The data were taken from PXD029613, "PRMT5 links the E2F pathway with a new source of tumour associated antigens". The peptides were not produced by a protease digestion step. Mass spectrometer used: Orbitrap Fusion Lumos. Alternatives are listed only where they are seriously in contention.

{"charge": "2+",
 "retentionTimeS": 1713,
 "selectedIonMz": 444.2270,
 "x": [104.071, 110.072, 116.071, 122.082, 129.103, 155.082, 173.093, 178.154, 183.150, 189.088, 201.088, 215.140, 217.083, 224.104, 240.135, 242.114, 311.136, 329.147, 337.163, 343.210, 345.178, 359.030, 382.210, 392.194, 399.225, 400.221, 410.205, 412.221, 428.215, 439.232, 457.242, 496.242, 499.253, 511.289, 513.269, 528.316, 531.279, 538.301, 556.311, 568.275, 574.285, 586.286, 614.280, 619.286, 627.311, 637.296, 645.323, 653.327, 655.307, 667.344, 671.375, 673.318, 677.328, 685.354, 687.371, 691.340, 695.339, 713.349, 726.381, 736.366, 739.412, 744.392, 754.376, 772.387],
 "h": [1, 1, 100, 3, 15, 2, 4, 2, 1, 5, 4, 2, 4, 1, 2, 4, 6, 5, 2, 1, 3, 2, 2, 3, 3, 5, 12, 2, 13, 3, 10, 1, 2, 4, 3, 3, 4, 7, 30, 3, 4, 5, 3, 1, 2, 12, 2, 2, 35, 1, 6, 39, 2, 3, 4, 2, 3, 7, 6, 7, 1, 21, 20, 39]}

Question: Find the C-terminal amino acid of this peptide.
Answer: Proline, symbol P.

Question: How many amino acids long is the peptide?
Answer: 9 residues long.

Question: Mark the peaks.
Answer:
* 116.071 = y1
* 155.082 = int. PG
* 189.088 = a2
* 215.140 = y2
* 217.083 = b2
* 224.104 = int. PGS-H2O
* 242.114 = int. PGS
* 329.147 = int. PGSS
* 337.163 = b7²⁺
* 345.178 = b3
* 412.221 = int. EKPG
* 428.215 = y5-H2O
* 499.253 = b5
* 568.275 = b6-H2O
* 586.286 = b6
* 645.323 = a7
* 655.307 = b7-H2O
* 671.375 = y7
* 673.318 = b7
* 744.392 = a8
* 754.376 = b8-H2O
* 772.387 = b8

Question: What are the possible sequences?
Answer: SEKPGSSVP (confidence 0.99)

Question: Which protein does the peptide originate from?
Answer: Nuclear pore complex protein Nup153 (NUP153, P49790), residues 818 to 826.